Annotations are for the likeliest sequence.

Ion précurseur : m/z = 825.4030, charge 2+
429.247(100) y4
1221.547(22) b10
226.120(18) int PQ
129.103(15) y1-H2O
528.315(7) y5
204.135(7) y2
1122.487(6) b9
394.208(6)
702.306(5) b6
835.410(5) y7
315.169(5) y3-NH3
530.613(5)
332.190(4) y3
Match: KQDSQDIC[Carbamidomethyl]FVPQGK, probability 0.90
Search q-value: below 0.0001
Protein match: tRNA-specific 2-thiouridylase MnmA (mnmA, Q57BT1)
Species: Brucella abortus
Neutral mass: 1648.791 Da

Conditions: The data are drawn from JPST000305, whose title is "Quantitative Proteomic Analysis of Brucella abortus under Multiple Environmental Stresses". Species sampled: Brucella abortus. Experimental condition: strain: 104-M; material: cells. Digestion protease: trypsin. The instrument in this experiment was Q Exactive.